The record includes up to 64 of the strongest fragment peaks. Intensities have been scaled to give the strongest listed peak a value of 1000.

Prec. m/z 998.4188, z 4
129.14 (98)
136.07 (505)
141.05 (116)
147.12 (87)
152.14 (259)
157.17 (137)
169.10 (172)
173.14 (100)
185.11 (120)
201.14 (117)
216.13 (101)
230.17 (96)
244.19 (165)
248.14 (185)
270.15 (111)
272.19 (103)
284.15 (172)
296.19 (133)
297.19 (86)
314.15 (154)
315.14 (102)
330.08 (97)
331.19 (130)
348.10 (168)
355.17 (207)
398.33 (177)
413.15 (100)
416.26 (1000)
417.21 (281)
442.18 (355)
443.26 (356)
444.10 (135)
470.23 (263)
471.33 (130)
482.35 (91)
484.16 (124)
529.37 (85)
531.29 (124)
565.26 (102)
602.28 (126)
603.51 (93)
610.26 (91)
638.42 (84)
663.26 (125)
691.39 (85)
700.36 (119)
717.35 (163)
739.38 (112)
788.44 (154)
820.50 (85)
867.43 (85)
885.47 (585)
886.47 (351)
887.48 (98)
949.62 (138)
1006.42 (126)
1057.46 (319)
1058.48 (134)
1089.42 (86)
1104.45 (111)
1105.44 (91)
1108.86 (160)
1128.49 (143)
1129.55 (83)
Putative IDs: no peptide assigned
Precursor neutral mass: 3989.646 Da

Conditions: Source organism: Mus musculus. These spectra were measured on Orbitrap Fusion Lumos. The fragment scans are low resolution (about ±0.5 m/z).